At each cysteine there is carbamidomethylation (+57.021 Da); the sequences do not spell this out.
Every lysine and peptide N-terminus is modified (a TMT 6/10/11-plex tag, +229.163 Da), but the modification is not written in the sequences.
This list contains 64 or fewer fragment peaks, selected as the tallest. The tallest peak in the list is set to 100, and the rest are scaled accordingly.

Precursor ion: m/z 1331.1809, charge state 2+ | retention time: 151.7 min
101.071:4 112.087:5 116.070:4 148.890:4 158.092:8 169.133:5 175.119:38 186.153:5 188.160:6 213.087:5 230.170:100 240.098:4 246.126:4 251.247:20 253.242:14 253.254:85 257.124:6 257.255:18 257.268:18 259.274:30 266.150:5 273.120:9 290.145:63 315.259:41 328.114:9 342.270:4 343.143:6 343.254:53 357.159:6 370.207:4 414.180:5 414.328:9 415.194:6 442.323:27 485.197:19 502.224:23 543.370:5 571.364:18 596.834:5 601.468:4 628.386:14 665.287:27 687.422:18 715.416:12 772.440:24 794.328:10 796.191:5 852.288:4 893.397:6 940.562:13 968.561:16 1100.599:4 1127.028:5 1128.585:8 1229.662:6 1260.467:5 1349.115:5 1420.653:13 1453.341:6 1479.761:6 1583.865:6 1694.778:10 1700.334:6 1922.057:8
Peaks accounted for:
101.071 → imm Q
112.087 → imm R-NH3
158.092 → y1-NH3
175.119 → y1
213.087 → internal PD
230.170 → whole tag
257.124 → internal QQ
273.120 → y2-NH3
290.145 → y2
315.259 → a1
328.114 → internal PDD
343.254 → b1
357.159 → internal PVC
370.207 → internal QQL
414.180 → internal GPVC
414.328 → a2
415.194 → internal SAQQ
442.323 → b2
485.197 → y4-NH3
502.224 → y4
543.370 → a3
571.364 → b3
628.386 → b4
665.287 → y5
687.422 → a5
715.416 → b5
772.440 → b6
794.328 → y6
893.397 → y7
940.562 → a8
968.561 → b8
1100.599 → a9
1128.585 → b9
Best candidate: LVEGSGPVCLSAQQLVEYPDDR (prob. 0.90)
Theoretical neutral mass: 2660.3319 Da; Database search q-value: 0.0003; Source protein: Nucleophosmin 1 (MGAL_10B087379, A0A8B6CK33); Residues: 108-129; Species: Mytilus galloprovincialis; Observed mass: 2660.347 Da

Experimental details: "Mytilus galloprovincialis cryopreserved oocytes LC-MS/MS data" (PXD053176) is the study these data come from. This sample is of Mytilus galloprovincialis origin. Recorded for this sample: material: oocytes; multiplexed conditions: seawater control, DMSO 1.5 M, ethylene glycol 1.5 M, each cryoprotectant with flash freezing or monitored slow freezing; fraction: 3. The sample was digested using trypsin. The mass spectrometer used for acquisition was LTQ Orbitrap Elite.